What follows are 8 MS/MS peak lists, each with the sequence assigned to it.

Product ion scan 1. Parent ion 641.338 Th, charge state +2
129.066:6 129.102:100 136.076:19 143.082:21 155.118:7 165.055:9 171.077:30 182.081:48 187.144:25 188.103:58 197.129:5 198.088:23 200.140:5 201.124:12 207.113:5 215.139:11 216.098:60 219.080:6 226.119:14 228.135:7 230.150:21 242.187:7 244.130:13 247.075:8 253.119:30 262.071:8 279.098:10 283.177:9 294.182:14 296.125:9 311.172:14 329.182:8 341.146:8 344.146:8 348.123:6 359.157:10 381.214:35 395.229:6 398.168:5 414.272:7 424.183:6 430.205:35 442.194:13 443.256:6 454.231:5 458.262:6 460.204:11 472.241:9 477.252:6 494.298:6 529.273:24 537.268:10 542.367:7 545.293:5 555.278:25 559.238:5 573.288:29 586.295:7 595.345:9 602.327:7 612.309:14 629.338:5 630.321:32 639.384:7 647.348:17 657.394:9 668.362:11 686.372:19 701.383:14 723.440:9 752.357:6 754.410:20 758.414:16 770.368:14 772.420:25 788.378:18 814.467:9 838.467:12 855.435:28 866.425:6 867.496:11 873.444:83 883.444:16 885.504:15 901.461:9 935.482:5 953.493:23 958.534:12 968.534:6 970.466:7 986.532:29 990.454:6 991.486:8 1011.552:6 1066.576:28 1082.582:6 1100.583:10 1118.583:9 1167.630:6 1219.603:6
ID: NTLDDKTIKAY, probability 99%
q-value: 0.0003; Neutral mass: 1280.661 Da
Fragment matches: 216.098 (b2) | 188.103 (a2) | 182.081 (y1) | 381.214 (y3) | 253.119 (y2) | 1066.576 (y9) | 953.493 (y8) | 198.088 (b2-H2O) | 136.076 (imm(Y)) | 788.378 (b7) | 883.444 (b8-H2O) | 770.368 (b7-H2O) | 311.172 (b3-H2O) | 838.467 (y7) | 460.204 (int. DDKT) | 359.157 (int. DDK) | 595.345 (y5) | 472.241 (int. LDDK) | 723.440 (y6) | 901.461 (b8) | 344.146 (int. LDD) | 329.182 (b3) | 414.272 (int. TIKA) | 1167.630 (y10) | 1082.582 (b10-H2O) | 1011.552 (b9-H2O) | 477.252 (y8++) | 494.298 (y4) | 458.262 (int. DKTI) | 935.482 (y8-H2O) | 559.238 (b5)

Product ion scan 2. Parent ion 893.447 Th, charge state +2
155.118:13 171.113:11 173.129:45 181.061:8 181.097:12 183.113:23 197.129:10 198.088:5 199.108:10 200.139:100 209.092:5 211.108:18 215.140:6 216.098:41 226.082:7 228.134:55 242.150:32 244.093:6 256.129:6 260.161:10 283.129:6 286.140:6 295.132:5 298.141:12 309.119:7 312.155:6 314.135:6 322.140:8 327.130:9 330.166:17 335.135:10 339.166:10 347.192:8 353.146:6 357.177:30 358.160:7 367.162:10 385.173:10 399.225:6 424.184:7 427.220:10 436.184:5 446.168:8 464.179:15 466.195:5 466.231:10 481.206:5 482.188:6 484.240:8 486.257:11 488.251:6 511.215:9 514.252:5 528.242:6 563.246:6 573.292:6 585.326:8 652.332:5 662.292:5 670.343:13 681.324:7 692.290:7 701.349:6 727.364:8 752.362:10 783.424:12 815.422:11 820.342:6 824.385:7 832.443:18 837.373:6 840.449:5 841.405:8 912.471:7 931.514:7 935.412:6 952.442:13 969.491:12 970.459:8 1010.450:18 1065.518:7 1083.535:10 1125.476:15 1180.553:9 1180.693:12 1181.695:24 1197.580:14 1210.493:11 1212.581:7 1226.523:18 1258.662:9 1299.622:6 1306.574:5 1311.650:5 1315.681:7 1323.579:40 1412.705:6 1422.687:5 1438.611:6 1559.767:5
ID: NLENGPTEVKDIESQL, probability 99%
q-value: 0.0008; Neutral mass: 1784.879 Da
Fragment matches: 200.139 (a2) | 228.134 (b2) | 242.150 (y2-H2O) | 357.177 (b3) | 832.443 (y7) | 211.108 (b2-NH3) | 330.166 (y3-NH3) | 1197.580 (b11) | 670.343 (int. PTEVKD) | 486.257 (int. KDIE) | 815.422 (y7-NH3) | 260.161 (y2) | 427.220 (int. PTEV) | 385.173 (int. GPTE) | 339.166 (b3-H2O) | 1258.662 (y11) | 511.215 (b5-NH3) | 1180.553 (b11-NH3) | 347.192 (y3) | 931.514 (y8) | 1065.518 (b10-NH3) | 358.160 (int. DIE) | 1315.681 (y12) | 256.129 (int. GPT) | 1412.705 (y13-NH3) | 837.373 (b8-H2O) | 528.242 (b5) | 1422.687 (b13-NH3)

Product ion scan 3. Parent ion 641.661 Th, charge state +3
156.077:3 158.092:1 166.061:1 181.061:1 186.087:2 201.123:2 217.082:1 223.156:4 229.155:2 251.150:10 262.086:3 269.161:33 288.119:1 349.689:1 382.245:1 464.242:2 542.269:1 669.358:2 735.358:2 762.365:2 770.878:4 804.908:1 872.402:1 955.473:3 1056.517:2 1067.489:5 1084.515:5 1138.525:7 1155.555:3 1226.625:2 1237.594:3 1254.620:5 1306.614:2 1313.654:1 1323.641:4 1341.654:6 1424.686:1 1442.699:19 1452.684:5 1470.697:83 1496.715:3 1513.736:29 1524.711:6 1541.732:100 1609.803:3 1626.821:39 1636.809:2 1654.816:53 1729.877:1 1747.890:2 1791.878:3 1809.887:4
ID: NAARERQEEAVSEAIHL, probability 99%
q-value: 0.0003; Neutral mass: 1921.961 Da
Fragment matches: 1541.732 (b14) | 1470.697 (b13) | 1654.816 (b15) | 1626.821 (a15) | 269.161 (y2) | 1513.736 (a14) | 1442.699 (a13) | 251.150 (y2-H2O) | 1138.525 (b10-NH3) | 1524.711 (b14-NH3) | 1341.654 (b12) | 1254.620 (b11) | 1067.489 (b9-NH3) | 1452.684 (b13-H2O) | 1084.515 (b9) | 1323.641 (b12-H2O) | 1237.594 (b11-NH3) | 955.473 (b8) | 1791.878 (b16) | 1155.555 (b10) | 1226.625 (a11) | 186.087 (b2) | 1636.809 (b15-H2O) | 762.365 (b14-H2O++) | 1056.517 (a9) | 669.358 (y6) | 382.245 (y3) | 158.092 (a2) | 217.082 (int. SE) | 542.269 (b5) | 1313.654 (a12) | 349.689 (b6++) | 288.119 (int. SEA)

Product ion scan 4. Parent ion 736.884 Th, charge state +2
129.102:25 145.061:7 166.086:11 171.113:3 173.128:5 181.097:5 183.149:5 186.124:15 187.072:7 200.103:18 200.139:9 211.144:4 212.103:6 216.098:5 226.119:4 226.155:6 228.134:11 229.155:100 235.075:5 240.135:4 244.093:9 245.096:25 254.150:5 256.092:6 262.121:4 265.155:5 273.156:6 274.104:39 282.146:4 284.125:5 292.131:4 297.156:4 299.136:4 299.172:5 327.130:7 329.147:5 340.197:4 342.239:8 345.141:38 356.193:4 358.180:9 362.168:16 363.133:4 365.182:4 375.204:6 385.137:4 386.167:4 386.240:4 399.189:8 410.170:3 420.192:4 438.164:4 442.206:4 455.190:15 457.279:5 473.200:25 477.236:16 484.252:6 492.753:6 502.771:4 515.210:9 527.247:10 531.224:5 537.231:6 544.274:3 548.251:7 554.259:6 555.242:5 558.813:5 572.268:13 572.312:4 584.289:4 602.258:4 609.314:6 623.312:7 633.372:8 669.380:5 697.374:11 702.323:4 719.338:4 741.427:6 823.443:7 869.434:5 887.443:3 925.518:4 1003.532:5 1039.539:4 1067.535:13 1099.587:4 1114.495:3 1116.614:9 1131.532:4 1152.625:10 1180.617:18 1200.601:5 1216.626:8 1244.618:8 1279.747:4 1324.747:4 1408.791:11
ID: GKSM(+15.99)QPKNPM(+15.99)LPL, probability 99%
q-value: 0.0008; Neutral mass: 1471.753 Da
Fragment matches: 229.155 (y2) | 1180.617 (b11-CH4SO) | 186.124 (b2) | 1067.535 (b10-CH4SO) | 697.374 (int. PKNPM(+15.99)L) | 358.180 (int. PM(+15.99)L) | 342.239 (y3) | 1216.626 (a11) | 1244.618 (b11) | 823.443 (b8-CH4SO) | 548.251 (b5) | 484.252 (b5-CH4SO) | 492.753 (b9++) | 273.156 (b3) | 869.434 (b8-H2O) | 531.224 (b5-NH3) | 584.289 (int. PKNPM(+15.99)) | 356.193 (b4-CH4SO) | 1131.532 (b10) | 925.518 (y8) | 363.133 (int. SM(+15.99)Q) | 340.197 (int. PKN) | 420.192 (b4) | 211.144 (y2-H2O) | 887.443 (b8) | 1114.495 (b10-NH3)

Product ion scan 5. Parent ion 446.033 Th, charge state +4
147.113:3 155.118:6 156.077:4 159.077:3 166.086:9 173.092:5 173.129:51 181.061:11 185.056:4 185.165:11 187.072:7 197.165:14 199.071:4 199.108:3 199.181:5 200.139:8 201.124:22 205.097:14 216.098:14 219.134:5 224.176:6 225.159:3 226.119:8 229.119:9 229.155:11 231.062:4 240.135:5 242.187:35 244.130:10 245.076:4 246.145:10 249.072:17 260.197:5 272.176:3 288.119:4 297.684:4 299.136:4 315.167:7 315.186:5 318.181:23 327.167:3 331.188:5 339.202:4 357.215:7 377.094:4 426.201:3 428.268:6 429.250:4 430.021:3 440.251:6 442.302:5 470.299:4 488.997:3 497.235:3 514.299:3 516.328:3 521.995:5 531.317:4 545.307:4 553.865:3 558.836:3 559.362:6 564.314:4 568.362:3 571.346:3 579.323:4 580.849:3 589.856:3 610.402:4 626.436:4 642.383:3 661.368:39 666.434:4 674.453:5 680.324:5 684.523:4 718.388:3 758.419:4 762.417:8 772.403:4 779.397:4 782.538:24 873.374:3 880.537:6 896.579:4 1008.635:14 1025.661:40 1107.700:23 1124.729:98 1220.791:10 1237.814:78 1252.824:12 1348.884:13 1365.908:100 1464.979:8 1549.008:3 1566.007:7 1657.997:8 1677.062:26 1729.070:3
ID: SQTVKIVKDRLKRPL, probability 99%
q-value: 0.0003; Neutral mass: 1780.103 Da
Fragment matches: 1365.908 (y11) | 1124.729 (y9) | 1237.814 (y10) | 173.129 (int. TV-CO) | 1025.661 (y8) | 242.187 (int. KI) | 1677.062 (y14-NH3) | 782.538 (y6) | 1107.700 (y9-NH3) | 201.124 (int. TV) | 1008.635 (y8-NH3) | 216.098 (b2) | 1348.884 (y11-NH3) | 229.155 (y2) | 1220.791 (y10-NH3) | 244.130 (int. KD) | 1464.979 (y12) | 880.537 (y7-NH3) | 674.453 (y11-H2O++) | 442.302 (int. TVKI) | 626.436 (y5) | 299.136 (b3-H2O) | 610.402 (y10-H2O++) | 199.071 (b2-NH3) | 488.997 (y12+++) | 1549.008 (y13-NH3) | 553.865 (y9-H2O++)

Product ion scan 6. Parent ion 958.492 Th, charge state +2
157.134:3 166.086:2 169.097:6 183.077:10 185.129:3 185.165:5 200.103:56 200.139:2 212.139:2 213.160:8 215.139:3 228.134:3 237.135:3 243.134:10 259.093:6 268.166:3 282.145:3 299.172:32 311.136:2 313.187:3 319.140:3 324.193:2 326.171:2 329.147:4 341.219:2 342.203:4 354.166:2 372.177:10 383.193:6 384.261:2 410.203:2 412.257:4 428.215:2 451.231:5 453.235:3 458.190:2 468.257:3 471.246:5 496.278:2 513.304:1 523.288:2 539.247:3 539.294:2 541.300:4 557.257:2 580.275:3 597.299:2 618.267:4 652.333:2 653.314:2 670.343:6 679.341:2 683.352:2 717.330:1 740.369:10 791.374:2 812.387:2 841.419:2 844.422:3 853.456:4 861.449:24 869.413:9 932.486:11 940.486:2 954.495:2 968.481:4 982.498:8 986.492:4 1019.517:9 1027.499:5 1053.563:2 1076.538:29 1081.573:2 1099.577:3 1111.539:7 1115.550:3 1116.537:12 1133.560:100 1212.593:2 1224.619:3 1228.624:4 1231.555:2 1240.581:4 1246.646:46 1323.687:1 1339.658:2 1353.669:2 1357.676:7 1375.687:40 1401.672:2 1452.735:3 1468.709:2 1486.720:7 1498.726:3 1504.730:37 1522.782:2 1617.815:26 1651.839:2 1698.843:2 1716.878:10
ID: AQVLEEIGGSAPRVDEVF, probability 99%
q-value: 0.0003; Neutral mass: 1914.969 Da
Fragment matches: 1133.560 (y11) | 200.103 (b2) | 1246.646 (y12) | 1375.687 (y13) | 1504.730 (y14) | 299.172 (b3) | 1076.538 (y10) | 1617.815 (y15) | 861.449 (y7) | 1116.537 (y11-NH3) | 932.486 (y8) | 372.177 (int. LEE) | 1716.878 (y16) | 183.077 (b2-NH3) | 243.134 (int. LE) | 1019.517 (y9) | 213.160 (int. VL) | 1486.720 (y14-H2O) | 1357.676 (y13-H2O) | 670.343 (b6) | 259.093 (int. EE) | 169.097 (int. AP) | 471.246 (int. VLEE) | 185.165 (int. VL-CO) | 412.257 (b4) | 541.300 (b5) | 342.203 (int. VLE) | 1228.624 (y12-H2O) | 1115.550 (y11-H2O) | 228.134 (int. QV) | 215.139 (int. LE-CO) | 844.422 (y7-NH3) | 468.257 (int. PRVD) | 282.145 (b3-NH3) | 597.299 (int. PRVDE) | 1522.782 (b15) | 384.261 (a4) | 679.341 (y13-H2O++) | 200.139 (int. QV-CO) | 166.086 (y1) | 1651.839 (b16) | 354.166 (int. LEE-H2O) | 653.314 (b6-NH3) | 523.288 (b5-H2O) | 324.193 (int. VLE-H2O) | 652.333 (b6-H2O) | 341.219 (int. QVL) | 513.304 (a5)

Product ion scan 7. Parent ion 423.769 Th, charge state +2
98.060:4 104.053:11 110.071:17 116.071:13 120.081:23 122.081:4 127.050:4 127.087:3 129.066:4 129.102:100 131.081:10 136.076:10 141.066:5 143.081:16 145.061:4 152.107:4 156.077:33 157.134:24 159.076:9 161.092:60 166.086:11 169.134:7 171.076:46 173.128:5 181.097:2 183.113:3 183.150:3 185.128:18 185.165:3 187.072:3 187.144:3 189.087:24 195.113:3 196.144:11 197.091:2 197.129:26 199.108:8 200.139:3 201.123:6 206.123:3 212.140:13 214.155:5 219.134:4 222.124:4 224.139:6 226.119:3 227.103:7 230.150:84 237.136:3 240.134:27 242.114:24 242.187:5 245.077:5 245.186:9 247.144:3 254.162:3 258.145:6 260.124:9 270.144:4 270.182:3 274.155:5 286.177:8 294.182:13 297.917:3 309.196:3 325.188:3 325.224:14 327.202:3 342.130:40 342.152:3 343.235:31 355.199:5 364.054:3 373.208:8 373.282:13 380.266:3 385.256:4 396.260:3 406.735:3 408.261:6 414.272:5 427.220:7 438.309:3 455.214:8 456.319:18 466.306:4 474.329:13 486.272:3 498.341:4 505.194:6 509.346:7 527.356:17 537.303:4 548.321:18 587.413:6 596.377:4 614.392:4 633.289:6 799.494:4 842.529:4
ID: TSAITKIL, probability 98%
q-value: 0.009; Neutral mass: 845.523 Da
Fragment matches: 161.092 (a2) | 171.076 (b2-H2O) | 343.235 (int. ITK) | 189.087 (b2) | 242.114 (b3-H2O) | 456.319 (y4-H2O) | 325.224 (int. ITK-H2O) | 373.282 (y3) | 474.329 (y4) | 245.186 (y2) | 260.124 (b3) | 373.208 (b4) | 286.177 (int. AIT) | 587.413 (y5) | 355.199 (b4-H2O) | 414.272 (int. AITK)

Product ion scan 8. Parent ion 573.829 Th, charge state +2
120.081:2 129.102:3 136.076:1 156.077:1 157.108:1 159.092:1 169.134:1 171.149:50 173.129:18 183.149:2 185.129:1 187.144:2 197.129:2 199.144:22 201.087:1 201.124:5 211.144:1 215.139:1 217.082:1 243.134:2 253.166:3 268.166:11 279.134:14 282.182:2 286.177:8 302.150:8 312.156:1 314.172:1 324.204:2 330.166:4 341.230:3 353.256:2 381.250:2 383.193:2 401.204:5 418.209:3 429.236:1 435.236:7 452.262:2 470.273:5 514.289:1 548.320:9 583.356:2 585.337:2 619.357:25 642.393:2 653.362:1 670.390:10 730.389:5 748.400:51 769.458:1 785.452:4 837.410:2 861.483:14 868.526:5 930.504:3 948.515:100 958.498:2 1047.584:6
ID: VVSIEALRPY, probability 99%
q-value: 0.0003; Neutral mass: 1145.643 Da
Fragment matches: 948.515 (y8) | 748.400 (y6) | 171.149 (a2) | 619.357 (y5) | 199.144 (b2) | 173.129 (int. SI-CO) | 279.134 (y2) | 861.483 (y7) | 268.166 (b3-H2O) | 548.320 (y4) | 286.177 (b3) | 435.236 (y3) | 1047.584 (y9) | 730.389 (y6-H2O) | 470.273 (int. EALR) | 201.124 (int. SI) | 868.526 (b8) | 401.204 (int. SIEA) | 330.166 (int. SIE) | 418.209 (y3-NH3) | 930.504 (y8-H2O) | 341.230 (int. ALR) | 381.250 (b4-H2O) | 243.134 (int. IE) | 185.129 (int. AL) | 215.139 (int. IE-CO) | 201.087 (int. EA) | 314.172 (int. IEA) | 136.076 (imm(Y)) | 312.156 (int. SIE-H2O) | 429.236 (int. VSIE)

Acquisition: Taxon: Caenorhabditis elegans. Digestion of the proteins employed chymotrypsin.